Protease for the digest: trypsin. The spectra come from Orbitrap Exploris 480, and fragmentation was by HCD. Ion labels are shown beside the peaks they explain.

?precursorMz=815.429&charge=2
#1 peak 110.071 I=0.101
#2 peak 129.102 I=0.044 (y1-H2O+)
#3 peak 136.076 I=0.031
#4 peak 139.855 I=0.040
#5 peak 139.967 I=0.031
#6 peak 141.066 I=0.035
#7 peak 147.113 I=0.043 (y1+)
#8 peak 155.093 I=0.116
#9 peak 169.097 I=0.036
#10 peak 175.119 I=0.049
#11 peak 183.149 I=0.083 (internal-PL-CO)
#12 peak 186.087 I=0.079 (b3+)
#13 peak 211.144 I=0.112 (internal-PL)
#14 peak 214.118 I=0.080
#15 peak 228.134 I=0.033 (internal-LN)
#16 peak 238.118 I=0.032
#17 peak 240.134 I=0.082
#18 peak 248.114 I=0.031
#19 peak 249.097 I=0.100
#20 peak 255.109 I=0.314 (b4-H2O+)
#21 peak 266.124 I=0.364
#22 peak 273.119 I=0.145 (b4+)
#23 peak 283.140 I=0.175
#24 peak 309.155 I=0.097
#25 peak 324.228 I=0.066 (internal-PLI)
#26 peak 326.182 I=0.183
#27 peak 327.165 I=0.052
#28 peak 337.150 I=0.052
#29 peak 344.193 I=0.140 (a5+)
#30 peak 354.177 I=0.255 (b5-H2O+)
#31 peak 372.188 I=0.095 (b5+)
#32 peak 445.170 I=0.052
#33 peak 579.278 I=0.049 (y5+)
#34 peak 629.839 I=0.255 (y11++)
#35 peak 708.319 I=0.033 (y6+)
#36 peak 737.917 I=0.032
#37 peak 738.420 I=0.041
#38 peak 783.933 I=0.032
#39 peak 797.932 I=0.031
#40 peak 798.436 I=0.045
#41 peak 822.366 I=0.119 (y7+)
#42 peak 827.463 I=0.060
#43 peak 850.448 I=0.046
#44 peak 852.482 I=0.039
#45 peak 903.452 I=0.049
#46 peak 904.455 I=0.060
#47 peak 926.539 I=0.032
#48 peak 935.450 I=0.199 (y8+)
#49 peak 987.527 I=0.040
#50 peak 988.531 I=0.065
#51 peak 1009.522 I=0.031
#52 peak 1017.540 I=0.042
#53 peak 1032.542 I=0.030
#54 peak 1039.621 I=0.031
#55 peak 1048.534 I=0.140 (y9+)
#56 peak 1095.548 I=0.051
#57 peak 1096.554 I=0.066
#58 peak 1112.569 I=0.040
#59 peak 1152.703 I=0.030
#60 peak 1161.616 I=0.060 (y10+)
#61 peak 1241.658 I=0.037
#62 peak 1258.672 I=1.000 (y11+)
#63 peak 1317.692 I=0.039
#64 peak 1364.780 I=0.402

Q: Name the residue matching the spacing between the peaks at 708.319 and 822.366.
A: Subtraction gives 114.047, which matches the residue mass of asparagine (N) (114.043).

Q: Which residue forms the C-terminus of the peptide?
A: Residue: lysine (K).

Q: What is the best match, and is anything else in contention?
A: GGASVPLILNETAMEK - confident, 99%
Probably mixed in: HQPDIIVPEIEAIR (2+, m/z 815.45): 175.12 [y1+] | 266.12 [b2+] | 827.46 [y7+] | 1039.62 [y9+] | 1152.70 [y10+] | 1364.78 [y12+]